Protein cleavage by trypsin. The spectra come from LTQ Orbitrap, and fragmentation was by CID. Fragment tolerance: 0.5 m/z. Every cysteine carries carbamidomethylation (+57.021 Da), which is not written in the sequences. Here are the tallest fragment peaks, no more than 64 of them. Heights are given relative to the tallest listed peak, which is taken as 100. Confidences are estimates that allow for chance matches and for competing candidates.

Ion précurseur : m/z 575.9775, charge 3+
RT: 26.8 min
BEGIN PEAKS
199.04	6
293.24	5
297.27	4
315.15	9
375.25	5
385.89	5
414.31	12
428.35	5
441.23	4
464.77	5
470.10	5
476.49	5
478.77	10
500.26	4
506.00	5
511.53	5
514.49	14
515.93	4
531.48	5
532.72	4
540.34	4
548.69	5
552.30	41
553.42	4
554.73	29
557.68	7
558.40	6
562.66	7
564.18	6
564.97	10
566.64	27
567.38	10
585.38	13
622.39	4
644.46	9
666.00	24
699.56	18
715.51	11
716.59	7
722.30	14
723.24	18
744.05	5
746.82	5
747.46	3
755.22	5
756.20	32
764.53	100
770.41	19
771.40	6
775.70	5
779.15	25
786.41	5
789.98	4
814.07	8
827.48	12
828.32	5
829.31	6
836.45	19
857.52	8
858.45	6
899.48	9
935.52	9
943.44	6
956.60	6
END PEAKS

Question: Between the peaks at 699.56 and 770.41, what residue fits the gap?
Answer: The gap is 70.85, which matches alanine (A), residue mass 71.04.

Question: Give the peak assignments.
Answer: 585.38 = y5+ | 293.24 = y5++ | 699.56 = y6+ +N | 770.41 = y7+ +A | 385.89 = y7++ | 899.48 = y8+ +E | 764.53 = y13++ | 814.07 = y14++ +V | 827.48 = b7+ | 414.31 = b7++ | 956.60 = b8+ +E | 478.77 = b8++ | 514.49 = b9++ +A | 567.38 = y5-H2O+ | 552.30 = b5-H2O+ | 553.42 = b5-H2O+ iso1 | 771.40 = y7+ iso1 | 828.32 = b7+ iso1

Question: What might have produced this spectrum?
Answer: VVNKEWAEANPEVLK 99%

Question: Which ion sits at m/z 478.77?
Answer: m/z 478.77, ion b8++, the first 8 residues (VVNKEWAE), charge 2+.

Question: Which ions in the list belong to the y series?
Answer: y5, y6, y7, y8, y13 and y14.